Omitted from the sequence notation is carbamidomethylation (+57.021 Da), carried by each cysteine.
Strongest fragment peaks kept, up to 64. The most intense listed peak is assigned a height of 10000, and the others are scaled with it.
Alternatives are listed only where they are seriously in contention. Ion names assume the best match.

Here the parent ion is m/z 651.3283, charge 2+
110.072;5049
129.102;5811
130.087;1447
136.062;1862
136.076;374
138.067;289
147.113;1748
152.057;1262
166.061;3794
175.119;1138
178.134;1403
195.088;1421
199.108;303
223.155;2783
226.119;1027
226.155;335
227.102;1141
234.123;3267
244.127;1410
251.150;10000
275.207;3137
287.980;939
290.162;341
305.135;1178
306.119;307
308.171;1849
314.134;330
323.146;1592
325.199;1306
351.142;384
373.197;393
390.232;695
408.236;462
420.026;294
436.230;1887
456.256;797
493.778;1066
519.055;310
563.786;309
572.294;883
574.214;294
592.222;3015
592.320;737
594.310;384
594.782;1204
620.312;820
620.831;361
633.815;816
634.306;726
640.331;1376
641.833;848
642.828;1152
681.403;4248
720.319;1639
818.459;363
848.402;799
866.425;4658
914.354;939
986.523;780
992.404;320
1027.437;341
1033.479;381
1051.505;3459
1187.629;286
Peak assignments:
110.072  Imm-H
129.102  y1-H2O
130.087  y1-NH3
136.076  Imm-Y
147.113  y1
195.088  int. HG
199.108  int. PE-CO
223.155  a2
226.119  int. QP
227.102  int. PE
244.127  int. DK
251.150  b2
275.207  y2
290.162  b3-H2O
308.171  b3
314.134  int. PES
323.146  int. HGQ
390.232  y3
408.236  a4
436.230  b4
592.222  int. PESYD
594.782  y10++
640.331  y5
720.319  int. PESYDK
866.425  y7
1027.437  b9
1051.505  y9
Assignment: LHGQPESYDKK
Probability: 99%
Theoretical neutral mass: 1300.6412 Da
Precursor error: +0.7 ppm
Bonds covered: 8 of 10
Protein match: calcium/calmodulin-dependent protein kinase (camk-1, V5IQT6)
Position in protein: 10-20
Protein's organism: Neurospora crassa
Neutral mass: 1300.642 Da
Residues whose order the peaks leave open: P5-E6, S7-Y8

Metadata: Organism of origin: Neurospora crassa. Experimental condition: strain: FGSC 2489; genotype: wild type; medium: Vogel's salts, pre-grown on 2% sucrose; treatment: glucomannodextrins; dose: 2 mM; time: 2 minute. The sample was digested using trypsin. Measured on Q Exactive.